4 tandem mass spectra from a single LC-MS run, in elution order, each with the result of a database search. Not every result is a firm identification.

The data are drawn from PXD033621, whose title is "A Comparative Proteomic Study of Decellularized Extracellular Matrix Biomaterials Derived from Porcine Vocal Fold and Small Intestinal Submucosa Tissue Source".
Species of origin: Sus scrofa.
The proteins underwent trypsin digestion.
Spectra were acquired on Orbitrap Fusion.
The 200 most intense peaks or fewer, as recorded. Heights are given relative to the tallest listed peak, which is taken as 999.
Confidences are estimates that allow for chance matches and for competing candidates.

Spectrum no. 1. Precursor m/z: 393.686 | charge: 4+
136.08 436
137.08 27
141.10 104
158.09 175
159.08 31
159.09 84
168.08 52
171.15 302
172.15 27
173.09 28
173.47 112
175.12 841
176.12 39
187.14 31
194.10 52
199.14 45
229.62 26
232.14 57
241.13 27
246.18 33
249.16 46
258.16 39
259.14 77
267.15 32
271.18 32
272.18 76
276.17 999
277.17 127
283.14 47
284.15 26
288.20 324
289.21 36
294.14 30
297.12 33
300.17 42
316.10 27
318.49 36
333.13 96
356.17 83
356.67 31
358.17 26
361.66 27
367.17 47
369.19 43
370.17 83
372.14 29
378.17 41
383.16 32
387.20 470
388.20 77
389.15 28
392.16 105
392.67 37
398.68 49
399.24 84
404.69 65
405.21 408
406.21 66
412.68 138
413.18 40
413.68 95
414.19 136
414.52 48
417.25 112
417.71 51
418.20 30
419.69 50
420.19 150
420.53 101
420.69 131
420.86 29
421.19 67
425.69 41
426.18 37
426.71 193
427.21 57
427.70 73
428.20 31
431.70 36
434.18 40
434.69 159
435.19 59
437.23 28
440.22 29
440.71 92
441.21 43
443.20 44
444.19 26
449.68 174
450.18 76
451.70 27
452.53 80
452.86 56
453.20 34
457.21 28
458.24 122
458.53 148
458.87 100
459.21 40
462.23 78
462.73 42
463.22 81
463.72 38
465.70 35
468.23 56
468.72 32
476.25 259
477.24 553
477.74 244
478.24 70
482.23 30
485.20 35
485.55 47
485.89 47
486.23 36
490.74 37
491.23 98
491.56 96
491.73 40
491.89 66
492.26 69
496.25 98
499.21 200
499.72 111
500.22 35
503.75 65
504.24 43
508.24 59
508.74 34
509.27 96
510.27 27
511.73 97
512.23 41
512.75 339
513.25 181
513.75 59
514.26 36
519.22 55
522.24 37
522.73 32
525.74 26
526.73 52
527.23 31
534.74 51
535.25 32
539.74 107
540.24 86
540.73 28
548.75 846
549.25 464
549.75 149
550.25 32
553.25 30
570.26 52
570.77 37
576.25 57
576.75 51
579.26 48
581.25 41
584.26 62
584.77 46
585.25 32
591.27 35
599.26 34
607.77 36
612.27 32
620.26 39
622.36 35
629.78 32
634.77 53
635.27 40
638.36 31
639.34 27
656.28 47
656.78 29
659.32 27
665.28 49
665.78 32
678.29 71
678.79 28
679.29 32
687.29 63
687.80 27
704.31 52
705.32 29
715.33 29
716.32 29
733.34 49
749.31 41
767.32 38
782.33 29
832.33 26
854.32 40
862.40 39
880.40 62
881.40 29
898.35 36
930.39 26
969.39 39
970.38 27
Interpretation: VVDSLQTSLDAETR plus a calcium ion in place of two protons (+37.947 Da), site not determined
Reliability: 0.40
Could also be: something unlisted (confidence 0.60)
Peak annotations:
y2	276.17
y1	175.12
y3-H2O	387.20
y3	405.21
a2	171.15
y4	476.25
y1-NH3	158.09
y2 M+1	277.17
y4-H2O	458.24
y2-NH3	259.14
y3-H2O M+1	388.20
y12-H2O^2	678.29
y3 M+1	406.21
y12^2	687.29
y3-H2O^2	194.10
b2	199.14
y1 M+1	176.12
y2-H2O	258.16
y8^2	465.70
y11^2	629.78
y12-H2O^2 M+2	679.29
y12-H2O^2 M+1	678.79
y12^2 M+1	687.80
a2 M+1	172.15
y4-H2O^2	229.62
y8	930.39

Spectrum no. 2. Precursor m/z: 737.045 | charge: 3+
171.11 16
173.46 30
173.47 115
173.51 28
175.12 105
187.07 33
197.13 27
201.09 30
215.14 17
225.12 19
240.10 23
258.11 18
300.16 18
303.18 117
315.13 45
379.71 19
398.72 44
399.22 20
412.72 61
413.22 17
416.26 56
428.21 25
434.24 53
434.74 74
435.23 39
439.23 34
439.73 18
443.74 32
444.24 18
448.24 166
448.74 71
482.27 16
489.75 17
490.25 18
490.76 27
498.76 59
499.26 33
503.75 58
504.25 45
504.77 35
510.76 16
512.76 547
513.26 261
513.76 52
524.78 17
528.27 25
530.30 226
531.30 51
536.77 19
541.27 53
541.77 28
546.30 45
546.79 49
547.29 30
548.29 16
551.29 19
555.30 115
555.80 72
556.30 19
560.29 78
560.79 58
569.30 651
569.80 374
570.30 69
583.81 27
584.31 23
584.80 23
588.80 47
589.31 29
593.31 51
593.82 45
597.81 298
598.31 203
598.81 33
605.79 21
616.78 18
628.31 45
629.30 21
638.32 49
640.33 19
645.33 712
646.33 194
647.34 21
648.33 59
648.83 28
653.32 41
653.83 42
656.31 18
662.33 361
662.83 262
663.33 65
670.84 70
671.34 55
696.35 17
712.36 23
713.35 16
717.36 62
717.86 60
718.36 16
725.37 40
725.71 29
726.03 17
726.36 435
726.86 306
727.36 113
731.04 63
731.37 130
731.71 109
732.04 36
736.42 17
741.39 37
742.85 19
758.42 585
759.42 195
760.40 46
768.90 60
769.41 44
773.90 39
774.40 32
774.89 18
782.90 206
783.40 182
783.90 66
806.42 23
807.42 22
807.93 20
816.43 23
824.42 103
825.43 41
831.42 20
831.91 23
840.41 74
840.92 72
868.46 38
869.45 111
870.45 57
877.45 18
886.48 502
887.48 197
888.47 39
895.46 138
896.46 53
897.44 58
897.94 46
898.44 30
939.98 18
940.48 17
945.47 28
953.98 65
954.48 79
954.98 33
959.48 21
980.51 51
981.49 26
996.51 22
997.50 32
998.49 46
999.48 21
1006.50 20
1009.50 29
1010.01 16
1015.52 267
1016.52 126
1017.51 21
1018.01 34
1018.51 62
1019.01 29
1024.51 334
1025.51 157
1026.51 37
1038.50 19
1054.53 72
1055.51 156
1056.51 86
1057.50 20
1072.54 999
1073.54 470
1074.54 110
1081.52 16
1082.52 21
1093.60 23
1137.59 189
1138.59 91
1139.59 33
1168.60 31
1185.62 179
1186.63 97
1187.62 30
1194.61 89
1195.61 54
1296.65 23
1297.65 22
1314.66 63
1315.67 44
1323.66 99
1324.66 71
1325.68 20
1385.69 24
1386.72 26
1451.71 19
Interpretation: KK(cm)HADSVAELGEQIDNLQR
Reliability: 0.40
Could also be: K(cm)KHADSVAELGEQIDNLQR (confidence 0.35); something unlisted (confidence 0.25)
Positional isomers that this scan does not fully resolve.
Peak annotations for the first candidate:
y9	1072.54
y5	645.33
b10^2	569.30
y6	758.42
b9^2	512.76
y7	886.48
y9 M+1	1073.54
b13^2	726.36
b10^2 M+1	569.80
b12^2	662.33
b9	1024.51
b13^2 M+1	726.86
b11^2	597.81
y8	1015.52
b12^2 M+1	662.83
b9^2 M+1	513.26
y4	530.30
b14^2	782.90
b11^2 M+1	598.31
y7 M+1	887.48
y6 M+1	759.42
y5 M+1	646.33
b10	1137.59
b14^2 M+1	783.40
y10	1185.62
b8^2	448.24
b9 M+1	1025.51
y9-NH3	1055.51
b8	895.46
precursor-NH3^3	731.37
y8 M+1	1016.52
y2	303.18
b13^2 M+2	727.36
y7-NH3	869.45
y9 M+2	1074.54
precursor-NH3^3 M+1	731.71
y1	175.12
b7	824.42
b12	1323.66
y10 M+1	1186.63
b10 M+1	1138.59
b11	1194.61
y9-NH3 M+1	1056.51
b17^2 M+1	954.48
b10-H2O^2	560.29
b15^2	840.41
y7-H2O^2	434.74
b15^2 M+1	840.92
y9-H2O	1054.53
b8^2 M+1	448.74
b12 M+1	1324.66
b10^2 M+2	570.30
b14^2 M+2	783.90
b17^2	953.98
b12^2 M+2	663.33
precursor-H2O^3	731.04
y11	1314.66
b13-H2O^2	717.36
b18^2 M+1	1018.51
b7^2	412.72
b13-H2O^2 M+1	717.86
b9-H2O^2	503.75
b16^2	897.44
b10-H2O^2 M+1	560.79
y7-NH3 M+1	870.45
y3	416.26
b11 M+1	1195.61
b8 M+1	896.46
b9^2 M+2	513.76
y4 M+1	531.30
y10^2	593.31
b5	638.32
b11-H2O^2	588.80
y8-NH3	998.49
b16^2 M+1	897.94
int. GEQ	315.13
y10^2 M+1	593.82
y5-NH3	628.31
b9-H2O^2 M+1	504.25
y11 M+1	1315.67
b12-H2O^2 M+1	653.83
b12-H2O^2	653.32
b7 M+1	825.43
b14-H2O^2	773.90
y7-H2O^2 M+1	435.23
y7-H2O	868.46
b9 M+2	1026.51
y6-NH3	741.39
precursor-NH3^3 M+2	732.04
b18^2	1018.01
b8-H2O^2	439.23
b17^2 M+2	954.98
b10 M+2	1139.59
b11^2 M+2	598.81
int. AD	187.07
b14-H2O^2 M+1	774.40
y7^2	443.74
y8-H2O	997.50
y10-NH3	1168.60
b16^2 M+2	898.44
int. AE	201.09
y10 M+2	1187.62
b18^2 M+2	1019.01
b18-NH3^2	1009.50
b11-H2O^2 M+1	589.31
b17-NH3^2	945.47
int. LGEQ	428.21
y12	1385.69
y10-NH3^2	584.80
int. EQ-H2O	240.10
y11-H2O	1296.65
a9	996.51
y11-H2O M+1	1297.65
y5 M+2	647.34
b15-H2O^2	831.42
b9-H2O	1006.50
y9^2	536.77
b13	1451.71
y6^2	379.71
int. EQ	258.11
b14-H2O^2 M+2	774.89
b8-H2O^2 M+1	439.73
b8-H2O	877.45
int. VAE	300.16
y7^2 M+1	444.24
b7^2 M+1	413.22
b13-H2O^2 M+2	718.36
int. VA	171.11

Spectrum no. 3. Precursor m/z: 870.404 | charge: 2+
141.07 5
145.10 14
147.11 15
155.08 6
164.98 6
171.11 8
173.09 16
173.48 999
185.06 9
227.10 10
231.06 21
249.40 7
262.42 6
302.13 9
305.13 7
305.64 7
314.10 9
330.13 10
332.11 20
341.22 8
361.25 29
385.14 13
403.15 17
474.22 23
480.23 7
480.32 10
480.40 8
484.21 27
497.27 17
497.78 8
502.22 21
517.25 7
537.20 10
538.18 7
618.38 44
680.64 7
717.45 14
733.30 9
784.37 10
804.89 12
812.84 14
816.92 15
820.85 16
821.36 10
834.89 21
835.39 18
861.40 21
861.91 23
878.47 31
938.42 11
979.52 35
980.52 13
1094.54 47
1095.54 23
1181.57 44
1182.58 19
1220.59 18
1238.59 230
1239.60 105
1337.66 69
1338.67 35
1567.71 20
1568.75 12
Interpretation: ATN(deam)DVGSDTC(cm)VGSITLK
Reliability: 0.98
Could also be: none found
Calculated monoisotopic mass: 1738.7931 Da | Matched intensity: 45% | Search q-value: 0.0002
Peak annotations:
y12	1238.59
y12 M+1	1239.60
y13	1337.66
y10	1094.54
y6	618.38
y11	1181.57
y13 M+1	1338.67
y9	979.52
y8	878.47
y3	361.25
b5-H2O	484.21
y10 M+1	1095.54
a5	474.22
precursor-H2O^2 M+1	861.91
b5	502.22
y16^2	834.89
precursor-H2O^2	861.40
y15	1567.71
int. TN(deam)D	332.11
y11 M+1	1182.58
y12-H2O	1220.59
y16^2 M+1	835.39
b4	403.15
b2	173.09
y1	147.11
y7	717.45
a2	145.10
b4-H2O	385.14
y9 M+1	980.52
y15^2	784.37
int. TN(deam)D-H2O	314.10
b2-H2O	155.08

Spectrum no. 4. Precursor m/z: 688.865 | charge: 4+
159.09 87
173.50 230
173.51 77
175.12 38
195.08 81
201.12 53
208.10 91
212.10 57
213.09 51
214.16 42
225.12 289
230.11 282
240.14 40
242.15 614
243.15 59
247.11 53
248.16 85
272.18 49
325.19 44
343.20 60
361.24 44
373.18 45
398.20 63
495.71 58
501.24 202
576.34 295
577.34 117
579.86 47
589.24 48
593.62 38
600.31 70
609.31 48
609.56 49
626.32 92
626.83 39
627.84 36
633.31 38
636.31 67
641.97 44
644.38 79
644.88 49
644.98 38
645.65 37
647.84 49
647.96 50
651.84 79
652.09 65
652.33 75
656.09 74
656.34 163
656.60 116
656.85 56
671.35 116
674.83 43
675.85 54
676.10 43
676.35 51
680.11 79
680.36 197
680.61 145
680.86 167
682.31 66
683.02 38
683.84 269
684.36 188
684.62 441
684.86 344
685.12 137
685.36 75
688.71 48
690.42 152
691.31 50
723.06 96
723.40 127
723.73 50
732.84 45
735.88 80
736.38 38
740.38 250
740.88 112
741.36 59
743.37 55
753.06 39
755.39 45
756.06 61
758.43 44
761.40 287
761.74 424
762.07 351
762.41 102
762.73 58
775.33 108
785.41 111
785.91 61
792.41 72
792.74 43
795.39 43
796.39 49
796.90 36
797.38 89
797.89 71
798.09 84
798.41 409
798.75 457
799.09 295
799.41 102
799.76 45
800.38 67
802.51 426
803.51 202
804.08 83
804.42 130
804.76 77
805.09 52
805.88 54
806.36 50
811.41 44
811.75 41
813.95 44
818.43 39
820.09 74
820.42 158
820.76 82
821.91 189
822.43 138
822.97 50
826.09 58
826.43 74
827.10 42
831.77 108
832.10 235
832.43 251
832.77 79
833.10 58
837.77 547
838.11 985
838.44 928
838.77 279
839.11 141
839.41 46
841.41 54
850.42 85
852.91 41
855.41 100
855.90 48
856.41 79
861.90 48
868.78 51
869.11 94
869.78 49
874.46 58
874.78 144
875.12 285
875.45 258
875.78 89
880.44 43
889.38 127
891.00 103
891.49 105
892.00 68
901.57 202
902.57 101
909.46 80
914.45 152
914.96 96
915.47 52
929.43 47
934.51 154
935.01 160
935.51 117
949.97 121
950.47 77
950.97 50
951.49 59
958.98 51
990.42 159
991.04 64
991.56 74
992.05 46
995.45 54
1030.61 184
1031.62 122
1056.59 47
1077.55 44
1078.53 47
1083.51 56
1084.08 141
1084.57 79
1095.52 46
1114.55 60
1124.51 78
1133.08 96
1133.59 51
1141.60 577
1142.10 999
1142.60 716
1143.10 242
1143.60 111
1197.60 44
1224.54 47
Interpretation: LQTQN(deam)GELSHQVEEKEVLISQLTK
Reliability: 0.95
Could also be: none found
Calculated monoisotopic mass: 2751.4291 Da | Matched intensity: 49% | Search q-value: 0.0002
Peak annotations:
y20^2 M+1	1142.10
y22^3 M+1	838.11
y22^3 M+2	838.44
y20^2 M+2	1142.60
b2	242.15
y20^2	1141.60
y22^3	837.77
precursor-NH3^4	684.62
y7	802.51
y20^3 M+1	761.74
y20^3 M+2	762.07
precursor-NH3^4 M+1	684.86
y5	576.34
b2-NH3	225.12
y20^3	761.40
y22^3 M+3	838.77
y20^2 M+3	1143.10
y7 M+1	803.51
y8	901.57
precursor-H2O^4	684.36
y9	1030.61
y16^2 M+1	935.01
y16^2	934.51
y19^2	1084.08
precursor-NH3^4 M+2	685.12
y21^3 M+1	804.42
y19^3 M+1	723.40
y9 M+1	1031.62
y5 M+1	577.34
y16^2 M+2	935.51
y15^2	891.00
y20^3 M+3	762.41
y8 M+1	902.57
y19^3	723.06
y20-NH3^2	1133.08
y2	248.16
y21^3	804.08
y11^2	644.38
y21^3 M+2	804.76
precursor-NH3^4 M+3	685.36
y17^2	991.04
b3	343.20
b2 M+1	243.15
y21^3 M+3	805.09
y20-NH3^2 M+1	1133.59
y19^3 M+2	723.73
y11^2 M+1	644.88
y10^2	579.86
b20^3	755.39
y14-NH3^2	813.95
y3	361.24
b3-H2O	325.19
y13^2	758.43
a2	214.16
b15-H2O^2	852.91